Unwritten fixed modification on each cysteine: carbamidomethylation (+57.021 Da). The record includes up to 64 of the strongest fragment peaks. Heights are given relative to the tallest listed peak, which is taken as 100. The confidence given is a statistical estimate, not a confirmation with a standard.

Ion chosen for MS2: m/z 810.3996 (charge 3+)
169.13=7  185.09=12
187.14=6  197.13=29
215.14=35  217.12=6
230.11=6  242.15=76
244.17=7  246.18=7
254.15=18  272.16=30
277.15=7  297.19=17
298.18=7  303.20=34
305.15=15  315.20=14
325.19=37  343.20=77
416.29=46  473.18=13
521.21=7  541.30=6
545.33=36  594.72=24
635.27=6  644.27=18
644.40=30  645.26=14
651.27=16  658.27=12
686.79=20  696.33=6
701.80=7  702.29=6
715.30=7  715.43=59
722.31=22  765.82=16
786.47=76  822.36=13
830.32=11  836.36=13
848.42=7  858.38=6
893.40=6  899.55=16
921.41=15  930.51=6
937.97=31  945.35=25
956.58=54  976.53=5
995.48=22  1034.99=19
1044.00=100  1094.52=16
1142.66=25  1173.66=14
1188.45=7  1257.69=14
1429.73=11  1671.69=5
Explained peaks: 246.18 y2, 303.20 y3, 416.29 y4, 545.33 y5, 644.40 y6, 715.43 y7, 786.47 y8, 899.55 y9, 956.58 y10, 1142.66 y11, 1257.69 y12, 1429.73 y14, 937.97 y18(2+), 995.48 y19(2+), 1044.00 y20(2+), 1094.52 y21(2+), 242.15 b3, 343.20 b4, 644.27 b13(2+), 765.82 b15(2+), 822.36 b16(2+), 893.40 b18(2+), 1034.99 y20-H2O(2+), 325.19 b4-H2O, 635.27 b13-H2O(2+), 315.20 a4, 187.14 internal-LT-CO, 197.13 internal-LT-H2O, 215.14 internal-LT, 254.15 internal-GLT-H2O, 272.16 internal-GLT, 521.21 internal-PDGHN, 658.27 internal-PDGHNH
Hits:
* AGLTPDGHNHGDDWGLAAVELGVK - 99%
Modified residues: none; Molecular formula: C106H161N31O35; Precursor mass error: -0.1 ppm; Cleavages seen: 16 of 23; Protein: 6,7-dimethyl-8-ribityllumazine synthase (BJF96_g2297, A0A2J8DMF5); Location: 167-190; Precursor neutral mass: 2428.177 Da

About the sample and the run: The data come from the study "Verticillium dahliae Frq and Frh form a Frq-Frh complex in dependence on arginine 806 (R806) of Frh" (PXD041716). Sample: Verticillium dahliae JR2. Sample details: strain: JR2; material: mycelium; medium: simulated xylem medium (liquid); time: 2 days. The protease used was trypsin. Acquired on Q Exactive HF with HCD.